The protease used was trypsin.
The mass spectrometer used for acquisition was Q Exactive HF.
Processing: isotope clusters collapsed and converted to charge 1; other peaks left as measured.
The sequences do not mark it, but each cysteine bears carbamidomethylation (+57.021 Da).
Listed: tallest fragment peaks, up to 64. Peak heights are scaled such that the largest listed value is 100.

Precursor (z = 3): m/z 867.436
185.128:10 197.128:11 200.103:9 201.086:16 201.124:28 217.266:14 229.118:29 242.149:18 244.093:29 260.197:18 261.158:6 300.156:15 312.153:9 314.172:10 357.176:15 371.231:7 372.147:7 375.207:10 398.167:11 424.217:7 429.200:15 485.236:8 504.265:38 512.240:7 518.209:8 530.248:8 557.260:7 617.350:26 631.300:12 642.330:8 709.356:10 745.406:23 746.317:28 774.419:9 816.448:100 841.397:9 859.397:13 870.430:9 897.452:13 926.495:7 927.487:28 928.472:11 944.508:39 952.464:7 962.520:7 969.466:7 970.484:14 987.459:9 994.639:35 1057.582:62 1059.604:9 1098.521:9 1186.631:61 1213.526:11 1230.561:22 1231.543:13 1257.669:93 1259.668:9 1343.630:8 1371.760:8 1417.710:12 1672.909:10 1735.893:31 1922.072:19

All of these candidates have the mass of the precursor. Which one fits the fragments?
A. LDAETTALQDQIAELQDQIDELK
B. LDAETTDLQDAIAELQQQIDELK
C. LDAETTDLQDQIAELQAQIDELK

Final answer: C, LDAETTDLQDQIAELQAQIDELK.

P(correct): 99%
Ions assigned:
m/z 185.128: internal IA
m/z 200.103: internal QA
m/z 201.086: internal AE
m/z 201.124: a2
m/z 229.118: b2
m/z 242.149: internal LQ
m/z 244.093: internal QD
m/z 260.197: y2
m/z 300.156: b3
m/z 314.172: internal IAE
m/z 357.176: internal DLQ
m/z 371.231: y3-H2O
m/z 429.200: b4
m/z 485.236: internal LQDQ
m/z 504.265: y4
m/z 512.240: b5-H2O
m/z 530.248: b5
m/z 617.350: y5
m/z 631.300: b6
m/z 745.406: y6
m/z 746.317: b7
m/z 816.448: y7
m/z 841.397: b8-H2O
m/z 859.397: b8
m/z 926.495: y8-H2O
m/z 927.487: y8-NH3
m/z 944.508: y8
m/z 969.466: b9-H2O
m/z 987.459: b9
m/z 1057.582: y9
m/z 1186.631: y10
m/z 1213.526: b11-NH3
m/z 1230.561: b11
m/z 1257.669: y11
m/z 1343.630: b12